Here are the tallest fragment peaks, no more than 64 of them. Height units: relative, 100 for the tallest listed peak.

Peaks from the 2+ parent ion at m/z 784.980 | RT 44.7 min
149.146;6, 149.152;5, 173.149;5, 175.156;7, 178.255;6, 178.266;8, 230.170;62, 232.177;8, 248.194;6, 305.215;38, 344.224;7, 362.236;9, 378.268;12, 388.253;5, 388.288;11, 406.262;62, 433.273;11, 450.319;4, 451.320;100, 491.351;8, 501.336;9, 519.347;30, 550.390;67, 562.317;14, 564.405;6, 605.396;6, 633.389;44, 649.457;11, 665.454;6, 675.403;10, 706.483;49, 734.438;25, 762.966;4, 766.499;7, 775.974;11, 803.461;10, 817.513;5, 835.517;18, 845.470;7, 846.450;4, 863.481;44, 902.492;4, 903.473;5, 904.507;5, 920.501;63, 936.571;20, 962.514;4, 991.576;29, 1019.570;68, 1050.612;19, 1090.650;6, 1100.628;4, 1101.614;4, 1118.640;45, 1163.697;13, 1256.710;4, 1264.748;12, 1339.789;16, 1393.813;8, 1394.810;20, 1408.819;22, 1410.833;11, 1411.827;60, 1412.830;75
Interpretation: [TMTpro]-TLNTEGVVK[TMTpro] [99%]
Matched intensity: 65%
Bonds covered: 8 of 8
Source protein: Coagulation factor XIII A chain (F13a1, Q8BH61)
Neutral mass: 1567.945 Da
Order not shown by the fragments: none
Assigned peaks:
149.146;6 none, 149.152;5 none, 173.149;5 none, 175.156;7 none, 178.255;6 none, 178.266;8 none, 230.170;62 none, 232.177;8 none, 248.194;6 none, 305.215;38 tag ion, 344.224;7 none, 362.236;9 none, 378.268;12 a1, 388.253;5 none, 388.288;11 none, 406.262;62 b1, 433.273;11 none, 450.319;4 none, 451.320;100 y1, 491.351;8 a2, 501.336;9 b2-H2O, 519.347;30 b2, 550.390;67 y2, 562.317;14 none, 564.405;6 none, 605.396;6 a3, 633.389;44 b3, 649.457;11 y3, 665.454;6 none, 675.403;10 none, 706.483;49 y4, 734.438;25 b4, 762.966;4 none, 766.499;7 none, 775.974;11 precursor-H2O^2, 803.461;10 none, 817.513;5 y5-H2O, 835.517;18 y5, 845.470;7 b5-H2O, 846.450;4 b5-NH3, 863.481;44 b5, 902.492;4 b6-H2O, 903.473;5 b6-NH3, 904.507;5 none, 920.501;63 b6, 936.571;20 y6, 962.514;4 none, 991.576;29 a7, 1019.570;68 b7, 1050.612;19 y7, 1090.650;6 a8, 1100.628;4 b8-H2O, 1101.614;4 b8-NH3, 1118.640;45 b8, 1163.697;13 y8, 1256.710;4 none, 1264.748;12 none, 1339.789;16 none, 1393.813;8 none, 1394.810;20 none, 1408.819;22 none, 1410.833;11 none, 1411.827;60 none, 1412.830;75 none

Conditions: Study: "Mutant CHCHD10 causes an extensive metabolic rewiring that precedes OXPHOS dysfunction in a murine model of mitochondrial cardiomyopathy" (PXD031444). The sample material stems from Mus musculus. Recorded for this sample: material: heart. The proteins were cleaved with trypsin. Spectra from Orbitrap Fusion Lumos, fragmentation method HCD.